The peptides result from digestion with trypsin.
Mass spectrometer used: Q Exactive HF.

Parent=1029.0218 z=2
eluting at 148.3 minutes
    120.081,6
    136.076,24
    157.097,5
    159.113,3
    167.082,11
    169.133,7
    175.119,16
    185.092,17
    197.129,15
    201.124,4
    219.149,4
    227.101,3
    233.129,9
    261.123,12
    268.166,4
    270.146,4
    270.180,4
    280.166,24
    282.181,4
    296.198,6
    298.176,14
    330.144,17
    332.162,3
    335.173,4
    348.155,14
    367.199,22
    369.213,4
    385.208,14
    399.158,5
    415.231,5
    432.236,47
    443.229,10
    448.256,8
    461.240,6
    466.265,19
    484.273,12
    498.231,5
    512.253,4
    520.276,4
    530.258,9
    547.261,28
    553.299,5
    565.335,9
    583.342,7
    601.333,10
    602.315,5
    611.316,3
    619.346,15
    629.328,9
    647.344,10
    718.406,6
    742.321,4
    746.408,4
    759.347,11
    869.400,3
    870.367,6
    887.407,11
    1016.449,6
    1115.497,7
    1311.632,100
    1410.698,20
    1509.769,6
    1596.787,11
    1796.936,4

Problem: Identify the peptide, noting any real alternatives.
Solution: YPSLSVVPVVEQPDDAWR (confidence 99%)

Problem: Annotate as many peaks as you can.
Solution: 136.076: Y immonium; 157.097: int PS-28; 167.082: int PS-18; 169.133: int VP-28; 175.119: y1; 185.092: int PS; 197.129: int VP; 201.124: int SL; 233.129: a2; 261.123: b2; 280.166: int PSL-18; 296.198: int VVP; 298.176: int PSL; 330.144: b3-18; 348.155: b3; 385.208: int PSLS; 432.236: y3; 443.229: b4-18; 461.240: b4; 484.273: int PSLSV; 530.258: b5-18; 547.261: y4; 553.299: int PVVEQ; 583.342: int PSLSVV; 619.346: a6; 629.328: b6-18; 647.344: b6; 742.321: y6-17; 746.408: b7; 759.347: y6; 869.400: y7-18; 870.367: y7-17; 887.407: y7; 1016.449: y8; 1311.632: y11; 1410.698: y12; 1509.769: y13; 1596.787: y14; 1796.936: y16

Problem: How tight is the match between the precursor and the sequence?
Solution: +1.2 ppm, based on a calculated m/z of 1029.0206.

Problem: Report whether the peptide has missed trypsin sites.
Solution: None.

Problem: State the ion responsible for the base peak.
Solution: That's y11 at m/z 1311.632, in other words the last 11 residues (PVVEQPDDAWR), charge 1+.

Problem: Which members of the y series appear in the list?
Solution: y1, y3, y4, y6, y7, y8, y11, y12, y13, y14 and y16.